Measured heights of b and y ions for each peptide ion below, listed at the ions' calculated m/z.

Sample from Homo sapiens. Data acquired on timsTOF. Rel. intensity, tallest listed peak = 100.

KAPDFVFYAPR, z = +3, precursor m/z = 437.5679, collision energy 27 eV
[343.209,38] [y3]
[412.219,39] [b4]
[506.272,67] [y4]
[559.287,100] [b5]
[653.341,84] [y5]
[658.356,16] [b6]
[752.409,37] [y6]
[805.424,42] [b7]
[1014.504,17] [y8]

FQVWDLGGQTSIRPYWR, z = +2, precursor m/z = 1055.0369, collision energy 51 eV
[276.134,100] [b2]
[375.203,38] [b3]
[621.314,14] [y4]
[676.309,11] [b5]
[777.415,62] [y5]
[977.532,49] [y7]

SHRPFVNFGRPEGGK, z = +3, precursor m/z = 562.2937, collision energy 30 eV
[313.164,54] [b5^2]
[381.199,51] [b3]
[419.720,67] [b7^2]
[424.225,84] [y8^2]
[478.252,69] [b4]
[481.246,53] [y9^2]
[487.251,64] [y5]
[493.254,41] [b8^2]
[599.815,100] [b10^2]
[625.320,89] [b5]
[643.352,63] [y6]
[700.374,32] [y7]
[712.863,79] [b12^2]
[724.389,36] [b6]
[730.891,76] [y13^2]
[741.373,80] [b13^2]
[799.421,56] [y14^2]
[838.432,49] [b7]
[847.442,34] [y8]
[961.485,36] [y9]
[985.500,41] [b8]